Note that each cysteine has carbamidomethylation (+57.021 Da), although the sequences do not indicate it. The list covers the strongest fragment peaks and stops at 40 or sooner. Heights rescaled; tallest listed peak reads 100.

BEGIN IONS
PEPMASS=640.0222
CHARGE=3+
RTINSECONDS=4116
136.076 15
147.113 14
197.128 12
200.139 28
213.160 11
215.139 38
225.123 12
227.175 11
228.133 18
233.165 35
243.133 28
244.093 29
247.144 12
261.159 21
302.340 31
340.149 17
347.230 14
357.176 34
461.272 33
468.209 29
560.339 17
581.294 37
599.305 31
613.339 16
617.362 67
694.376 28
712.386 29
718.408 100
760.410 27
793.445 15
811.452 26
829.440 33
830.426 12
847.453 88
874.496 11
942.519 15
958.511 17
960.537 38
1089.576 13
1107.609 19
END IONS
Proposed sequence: ELDQLLVFLETGVNSLK (secure)
Mods: none
Mass error: -0.6 ppm
Share of listed intensity explained: 84%
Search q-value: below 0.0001
Protein match: t-SNARE coiled-coil homology domain-containing protein (QR46_0050, A0A132P0S1)
Residues: 74-90
Protein's organism: Giardia duodenalis
Fragment ions: y7 at 718.41 | y8 at 847.45 | y6 at 617.36 | y9 at 960.54 | a2 at 215.14 | b5-H2O at 581.29 | FL-CO internal at 233.17 | LDQ internal at 357.18 | y8-H2O at 829.44 | y4 at 461.27 | b5 at 599.31 | b6 at 712.39 | DQ internal at 244.09 | b4-H2O at 468.21 | b6-H2O at 694.38 | b2 at 243.13 | b7 at 811.45 | FL internal at 261.16 | y10 at 1107.61 | b3-H2O at 340.15 | y5 at 560.34 | b8 at 958.51 | b7-H2O at 793.45 | y9-H2O at 942.52 | y3 at 347.23 | y1 at 147.11 | b2-H2O at 225.12 | y8-NH3 at 830.43 | VF internal at 247.14 | LL internal at 227.18 | LV internal at 213.16

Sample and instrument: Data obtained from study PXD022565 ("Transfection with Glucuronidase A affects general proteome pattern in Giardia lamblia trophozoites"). The sample was obtained from Giardia duodenalis assemblage B. Sample details: strain: WBC6; material: trophozoites; genotype: wild type (untransfected); medium: modified TYI-S-33. The proteins were cleaved with trypsin. Peptides were fragmented with HCD and the spectra were recorded on Q Exactive HF.